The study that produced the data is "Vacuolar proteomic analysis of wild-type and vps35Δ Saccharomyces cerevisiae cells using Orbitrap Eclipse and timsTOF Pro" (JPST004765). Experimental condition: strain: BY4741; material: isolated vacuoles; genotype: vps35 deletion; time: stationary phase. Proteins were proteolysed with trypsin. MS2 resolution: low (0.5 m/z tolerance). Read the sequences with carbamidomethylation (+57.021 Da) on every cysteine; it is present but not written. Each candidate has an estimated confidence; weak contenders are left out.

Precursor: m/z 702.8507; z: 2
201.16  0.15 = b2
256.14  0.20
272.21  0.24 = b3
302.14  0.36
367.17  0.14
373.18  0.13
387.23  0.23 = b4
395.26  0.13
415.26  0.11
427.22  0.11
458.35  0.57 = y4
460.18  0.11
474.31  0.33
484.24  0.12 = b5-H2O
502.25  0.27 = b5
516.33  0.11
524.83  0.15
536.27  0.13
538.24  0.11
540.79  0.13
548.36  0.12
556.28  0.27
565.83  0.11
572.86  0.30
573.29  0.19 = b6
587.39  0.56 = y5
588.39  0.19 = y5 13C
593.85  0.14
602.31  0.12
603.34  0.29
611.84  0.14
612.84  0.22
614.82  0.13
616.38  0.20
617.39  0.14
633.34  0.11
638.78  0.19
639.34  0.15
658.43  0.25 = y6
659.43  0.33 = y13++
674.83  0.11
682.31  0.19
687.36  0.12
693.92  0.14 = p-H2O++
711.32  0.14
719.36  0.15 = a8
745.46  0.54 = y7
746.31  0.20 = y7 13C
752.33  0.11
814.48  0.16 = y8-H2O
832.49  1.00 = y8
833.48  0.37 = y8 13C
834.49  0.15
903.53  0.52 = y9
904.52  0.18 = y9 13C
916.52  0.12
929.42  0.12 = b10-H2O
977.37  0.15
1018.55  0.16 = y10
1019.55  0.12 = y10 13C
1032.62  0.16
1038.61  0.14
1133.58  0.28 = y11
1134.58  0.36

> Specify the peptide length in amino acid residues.
14 residues in total.

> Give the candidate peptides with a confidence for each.
SIADDASSAELLGR
How sure: 99%

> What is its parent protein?
DNA-directed RNA polymerase III subunit RPC4 (RPC53, P25441), residues 398 to 411.

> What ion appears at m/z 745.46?
Peak at m/z 745.46, assigned y7: the last 7 residues (SAELLGR), charge 1+.

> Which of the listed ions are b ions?
b2, b3, b4, b5 and b6.